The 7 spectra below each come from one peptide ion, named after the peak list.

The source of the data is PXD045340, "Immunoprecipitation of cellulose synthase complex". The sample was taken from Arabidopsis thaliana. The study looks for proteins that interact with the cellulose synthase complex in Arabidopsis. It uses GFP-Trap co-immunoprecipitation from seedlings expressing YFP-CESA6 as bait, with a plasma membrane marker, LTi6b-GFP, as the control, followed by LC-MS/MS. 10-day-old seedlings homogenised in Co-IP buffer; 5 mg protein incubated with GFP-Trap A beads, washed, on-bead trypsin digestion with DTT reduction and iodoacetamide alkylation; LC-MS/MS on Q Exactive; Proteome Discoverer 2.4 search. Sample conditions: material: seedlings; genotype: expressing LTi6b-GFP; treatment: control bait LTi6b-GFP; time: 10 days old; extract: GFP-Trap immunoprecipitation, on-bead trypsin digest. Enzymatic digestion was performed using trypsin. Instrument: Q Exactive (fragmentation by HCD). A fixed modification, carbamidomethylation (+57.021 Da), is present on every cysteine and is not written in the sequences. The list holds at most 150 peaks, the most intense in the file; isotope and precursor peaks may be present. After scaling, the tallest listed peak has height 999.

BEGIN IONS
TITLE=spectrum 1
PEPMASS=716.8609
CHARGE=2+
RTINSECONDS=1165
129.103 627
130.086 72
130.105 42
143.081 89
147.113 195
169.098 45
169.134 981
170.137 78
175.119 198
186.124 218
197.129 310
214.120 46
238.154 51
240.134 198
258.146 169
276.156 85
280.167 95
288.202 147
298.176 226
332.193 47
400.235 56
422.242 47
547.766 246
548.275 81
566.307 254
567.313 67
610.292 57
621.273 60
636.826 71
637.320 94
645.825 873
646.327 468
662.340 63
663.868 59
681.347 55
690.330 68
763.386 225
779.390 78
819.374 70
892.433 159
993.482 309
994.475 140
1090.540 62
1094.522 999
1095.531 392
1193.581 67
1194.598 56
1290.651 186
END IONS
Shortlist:
1. AAPVTTETKEEEK: confident
Peak labels: y1-H2O (129.10); y1-NH3 (130.09); y1-H2O isotope (130.11); b2 (143.08); y1 (147.11); internal AP (169.10); internal PV-CO (169.13); internal PV-CO isotope (170.14); internal PV (197.13); b3 (240.13); y2-H2O (258.15); y2 (276.16); internal PVT-H2O (280.17); internal PVT (298.18); b5-H2O (422.24); y9++ (547.77); y11-H2O++ (636.83); y11-NH3++ (637.32); y11++ (645.83); y11++ isotope (646.33); y5 (662.34); y12++ (681.35); y6 (763.39); y7 (892.43); y8 (993.48); y9 (1094.52); y9 isotope (1095.53); y10 (1193.58); y11 (1290.65)

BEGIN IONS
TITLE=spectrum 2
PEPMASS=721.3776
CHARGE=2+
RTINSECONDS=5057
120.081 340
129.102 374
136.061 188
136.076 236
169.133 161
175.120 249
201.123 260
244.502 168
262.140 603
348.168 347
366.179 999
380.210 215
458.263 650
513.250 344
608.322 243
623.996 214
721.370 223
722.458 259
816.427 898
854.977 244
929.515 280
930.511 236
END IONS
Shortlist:
1. EVHFLPFNPVDK: probable
Peak labels: imm. F (120.08); y1-H2O (129.10); a2 (201.12); y2 (262.14); b3-H2O (348.17); b3 (366.18); y4 (458.26); b4 (513.25); b5-H2O (608.32); y7 (816.43); y8 (929.52); y8 isotope (930.51)

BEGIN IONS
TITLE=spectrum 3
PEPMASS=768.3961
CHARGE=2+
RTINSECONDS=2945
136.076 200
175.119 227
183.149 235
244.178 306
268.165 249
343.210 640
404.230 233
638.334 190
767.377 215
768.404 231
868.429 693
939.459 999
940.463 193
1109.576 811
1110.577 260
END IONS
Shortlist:
1. ESPLGLATESAHPAR: probable
Peak labels: y1 (175.12); internal PLG (268.17); y3 (343.21); y6 (638.33); y8 (868.43); y9 (939.46); y9 isotope (940.46); y11 (1109.58); y11 isotope (1110.58)

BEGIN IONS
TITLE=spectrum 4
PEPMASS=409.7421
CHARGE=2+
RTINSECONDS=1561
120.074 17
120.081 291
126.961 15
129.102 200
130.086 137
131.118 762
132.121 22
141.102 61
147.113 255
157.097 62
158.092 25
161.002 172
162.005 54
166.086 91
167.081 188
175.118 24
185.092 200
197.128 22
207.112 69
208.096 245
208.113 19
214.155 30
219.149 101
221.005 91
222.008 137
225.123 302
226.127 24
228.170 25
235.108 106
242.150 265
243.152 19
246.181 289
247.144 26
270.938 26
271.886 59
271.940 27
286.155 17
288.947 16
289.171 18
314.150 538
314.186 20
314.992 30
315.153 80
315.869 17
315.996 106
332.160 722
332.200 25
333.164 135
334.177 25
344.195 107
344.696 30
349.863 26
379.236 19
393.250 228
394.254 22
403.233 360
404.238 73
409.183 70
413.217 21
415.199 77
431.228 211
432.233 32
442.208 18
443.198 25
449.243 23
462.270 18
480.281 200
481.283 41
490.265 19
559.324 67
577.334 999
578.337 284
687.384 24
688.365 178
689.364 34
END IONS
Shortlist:
1. IQPSFVK: confident
Peak labels: imm. F (120.08); y1-H2O (129.10); y1-NH3 (130.09); y1 (147.11); internal PS-CO (157.10); internal PS-H2O (167.08); internal PS (185.09); internal SF-CO (207.11); a2 (214.16); internal FV-CO (219.15); b2-NH3 (225.12); b2-NH3 isotope (226.13); y2-H2O (228.17); internal SF (235.11); b2 (242.15); b2 isotope (243.15); y2 (246.18); internal FV (247.14); y5++ (289.17); internal PSF-H2O (314.15); internal PSF-H2O isotope (315.15); internal PSF (332.16); internal PSF isotope (333.16); internal SFV (334.18); y6-H2O++ (344.20); y6-H2O++ isotope (344.70); y3 (393.25); y3 isotope (394.25); internal PSFV (431.23); internal PSFV isotope (432.23); y4-H2O (462.27); y4 (480.28); y4 isotope (481.28); y5-H2O (559.32); y5 (577.33); y5 isotope (578.34); y6-H2O (687.38); y6-NH3 (688.37); y6-NH3 isotope (689.36)

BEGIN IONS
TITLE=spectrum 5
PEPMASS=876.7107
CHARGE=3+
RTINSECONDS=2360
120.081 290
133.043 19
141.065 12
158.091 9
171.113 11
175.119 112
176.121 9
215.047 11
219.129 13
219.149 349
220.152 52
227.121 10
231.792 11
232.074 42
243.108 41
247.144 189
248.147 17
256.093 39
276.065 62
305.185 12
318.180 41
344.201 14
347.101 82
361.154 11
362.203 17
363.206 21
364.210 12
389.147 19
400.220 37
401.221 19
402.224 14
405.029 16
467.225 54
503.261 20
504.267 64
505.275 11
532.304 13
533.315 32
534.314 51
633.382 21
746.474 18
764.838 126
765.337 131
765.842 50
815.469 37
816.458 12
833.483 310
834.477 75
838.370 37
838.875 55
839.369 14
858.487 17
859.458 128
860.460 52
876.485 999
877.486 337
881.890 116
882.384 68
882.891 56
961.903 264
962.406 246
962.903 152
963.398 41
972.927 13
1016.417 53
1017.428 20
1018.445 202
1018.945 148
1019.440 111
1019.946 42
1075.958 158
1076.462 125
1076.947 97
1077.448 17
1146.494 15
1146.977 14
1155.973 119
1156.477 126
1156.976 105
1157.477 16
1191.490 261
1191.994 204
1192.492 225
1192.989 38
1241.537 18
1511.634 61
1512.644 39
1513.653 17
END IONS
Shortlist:
1. FVACDICSFPVCRPCYEYER: confident
Peak labels: imm. F (120.08); imm. C(cam) (133.04); y1-NH3 (158.09); internal VA (171.11); y1 (175.12); y1 isotope (176.12); a2 (219.15); a2 isotope (220.15); internal AC (232.07); b2 (247.14); b2 isotope (248.15); internal CD (276.07); b3 (318.18); internal ACD (347.10); internal ICS (361.15); internal CDI (389.15); y3 (467.23); y11++ (764.84); y11++ isotope (765.34); y11++ 2nd isotope (765.84); y12++ (838.37); y12++ isotope (838.88); y12++ 2nd isotope (839.37); y13++ (881.89); y13++ isotope (882.38); y13++ 2nd isotope (882.89); y14++ (961.90); y14++ isotope (962.41); y14++ 2nd isotope (962.90); y14++ 3rd isotope (963.40); y7 (1016.42); y7 isotope (1017.43); y15++ (1018.45); y15++ isotope (1018.95); y15++ 2nd isotope (1019.44); y15++ 3rd isotope (1019.95); y16++ (1075.96); y16++ isotope (1076.46); y17-H2O++ (1146.98); y17++ (1155.97); y17++ isotope (1156.48); y17++ 2nd isotope (1156.98); y17++ 3rd isotope (1157.48); y18++ (1191.49); y18++ isotope (1191.99); y18++ 2nd isotope (1192.49); y18++ 3rd isotope (1192.99); y11-NH3 (1511.63); y11-NH3 isotope (1512.64); y11-NH3 2nd isotope (1513.65)

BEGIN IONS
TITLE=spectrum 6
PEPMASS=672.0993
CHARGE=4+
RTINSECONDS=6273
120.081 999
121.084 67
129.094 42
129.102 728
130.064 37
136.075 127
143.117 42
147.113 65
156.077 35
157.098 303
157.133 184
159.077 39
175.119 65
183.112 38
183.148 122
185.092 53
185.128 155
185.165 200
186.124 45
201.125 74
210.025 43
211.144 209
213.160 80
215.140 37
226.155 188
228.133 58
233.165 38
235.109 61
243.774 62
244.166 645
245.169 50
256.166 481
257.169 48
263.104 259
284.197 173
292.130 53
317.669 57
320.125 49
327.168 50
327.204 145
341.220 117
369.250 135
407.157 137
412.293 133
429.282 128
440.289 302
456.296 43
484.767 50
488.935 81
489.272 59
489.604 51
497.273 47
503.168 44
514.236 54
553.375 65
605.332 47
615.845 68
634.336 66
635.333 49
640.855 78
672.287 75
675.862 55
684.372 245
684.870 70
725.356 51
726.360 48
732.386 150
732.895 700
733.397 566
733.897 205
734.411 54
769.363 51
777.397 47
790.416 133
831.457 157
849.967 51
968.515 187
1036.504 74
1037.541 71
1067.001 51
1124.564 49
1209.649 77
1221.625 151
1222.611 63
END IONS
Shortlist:
1. GVVIAIFDSGFDPSAAGLHVTSDGKPK: confident
Peak labels: imm. F (120.08); imm. F isotope (121.08); a2 (129.10); y1 (147.11); b2 (157.10); internal IA-CO (157.13); internal SA (159.08); internal VT-H2O (183.11); internal PS (185.09); internal IA (185.13); internal VI-CO (185.17); internal GK (186.12); internal VT (201.13); internal VI (213.16); y2-H2O (226.16); internal FD-CO (235.11); y2 (244.17); y2 isotope (245.17); b3 (256.17); b3 isotope (257.17); internal FD (263.10); internal VIA (284.20); internal SGF (292.13); internal GFD (320.13); internal PSAA (327.17); b4 (369.25); internal FDSG (407.16); a5 (412.29); y4 (429.28); b5 (440.29); y9++ (484.77); y15+++ (488.94); y15+++ isotope (489.27); y15+++ 2nd isotope (489.60); internal PSAAGL (497.27); b6 (553.38); y12++ (605.33); y13++ (640.86); y14-NH3++ (675.86); y14++ (684.37); y14++ isotope (684.87); y7 (732.39); y15++ (732.90); y15++ isotope (733.40); y15++ 2nd isotope (733.90); y16++ (790.42); y8 (831.46); y9 (968.52); y21++ (1067.00); y12 (1209.65); b12 (1221.63)

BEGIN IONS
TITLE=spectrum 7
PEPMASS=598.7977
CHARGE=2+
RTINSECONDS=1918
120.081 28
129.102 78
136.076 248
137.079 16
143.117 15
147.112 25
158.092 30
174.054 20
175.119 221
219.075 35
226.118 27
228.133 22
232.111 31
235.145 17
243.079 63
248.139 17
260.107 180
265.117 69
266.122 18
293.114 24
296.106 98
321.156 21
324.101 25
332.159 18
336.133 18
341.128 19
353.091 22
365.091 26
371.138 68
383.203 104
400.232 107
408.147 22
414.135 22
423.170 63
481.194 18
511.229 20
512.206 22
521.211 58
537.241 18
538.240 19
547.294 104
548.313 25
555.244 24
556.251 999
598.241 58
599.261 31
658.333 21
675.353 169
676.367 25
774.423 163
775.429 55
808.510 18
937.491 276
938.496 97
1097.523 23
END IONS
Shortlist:
1. VCYVQFPQR: confident
Peak labels: imm. F (120.08); imm. Y (136.08); imm. Y isotope (137.08); y1-NH3 (158.09); y1 (175.12); internal PQ (226.12); internal VQ (228.13); a2 (232.11); b2 (260.11); internal CY-CO (296.11); internal CY (324.10); y3-NH3 (383.20); y3 (400.23); b3 (423.17); y4 (547.29); y5-NH3 (658.33); y5 (675.35); y6 (774.42); y6 isotope (775.43); y7 (937.49); y7 isotope (938.50); y8 (1097.52)